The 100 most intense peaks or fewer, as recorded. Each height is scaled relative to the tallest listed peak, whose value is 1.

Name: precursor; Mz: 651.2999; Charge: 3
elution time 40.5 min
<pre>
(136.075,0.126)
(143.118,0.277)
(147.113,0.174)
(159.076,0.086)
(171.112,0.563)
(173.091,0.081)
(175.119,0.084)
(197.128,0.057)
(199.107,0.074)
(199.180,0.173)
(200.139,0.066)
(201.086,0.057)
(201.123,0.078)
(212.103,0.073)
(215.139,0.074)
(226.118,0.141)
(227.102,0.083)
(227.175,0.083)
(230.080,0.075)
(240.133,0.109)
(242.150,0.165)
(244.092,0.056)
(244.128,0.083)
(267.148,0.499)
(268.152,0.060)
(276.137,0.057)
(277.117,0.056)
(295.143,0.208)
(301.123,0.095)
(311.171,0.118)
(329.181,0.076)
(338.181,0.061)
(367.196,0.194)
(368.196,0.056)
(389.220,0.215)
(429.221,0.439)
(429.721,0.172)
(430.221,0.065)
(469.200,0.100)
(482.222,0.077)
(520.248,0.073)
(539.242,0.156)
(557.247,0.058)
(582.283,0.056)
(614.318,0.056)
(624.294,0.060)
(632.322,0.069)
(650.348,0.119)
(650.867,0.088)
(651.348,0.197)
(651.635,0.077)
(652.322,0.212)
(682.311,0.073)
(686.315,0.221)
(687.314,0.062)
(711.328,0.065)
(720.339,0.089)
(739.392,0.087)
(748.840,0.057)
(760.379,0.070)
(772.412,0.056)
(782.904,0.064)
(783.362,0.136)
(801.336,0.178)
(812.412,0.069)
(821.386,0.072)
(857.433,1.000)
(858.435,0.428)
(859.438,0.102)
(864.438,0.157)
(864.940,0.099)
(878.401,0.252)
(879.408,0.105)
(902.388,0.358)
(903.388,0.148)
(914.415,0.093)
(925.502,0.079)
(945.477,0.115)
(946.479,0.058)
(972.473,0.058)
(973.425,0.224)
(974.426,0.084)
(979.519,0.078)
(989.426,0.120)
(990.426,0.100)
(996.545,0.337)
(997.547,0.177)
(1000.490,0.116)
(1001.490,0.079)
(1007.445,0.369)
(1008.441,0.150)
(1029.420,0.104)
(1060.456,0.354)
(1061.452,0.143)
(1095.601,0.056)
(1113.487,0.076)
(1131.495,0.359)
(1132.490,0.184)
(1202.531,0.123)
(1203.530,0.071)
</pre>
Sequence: KFDEFQKDMTSQEYR
How sure: 0.85
Lower-ranked matches: KDFEFQKDMTSQEYR (prob. 0.05)
The order of two neighbouring residues is in doubt.
Chemical formula: C85H126N22O29S
Monoisotopic mass: 1950.8782 Da
Precursor mass error: -0.2 ppm
Precursor neutral mass: 1950.878 Da
Order taken from the database: K1-E4, F5-K7, S11-E13
Ions assigned under the best match: imm Y = 136.075; y1 = 175.119; y2 = 338.181; b4 = 520.248; y5 = 682.311; y6 = 783.362; y7 = 914.415; y8 = 1029.420

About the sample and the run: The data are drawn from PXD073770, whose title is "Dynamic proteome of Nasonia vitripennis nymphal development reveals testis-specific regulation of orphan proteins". The sample was taken from Nasonia vitripennis. Proteins were subjected to digestion with trypsin. MS instrument: Q Exactive HF.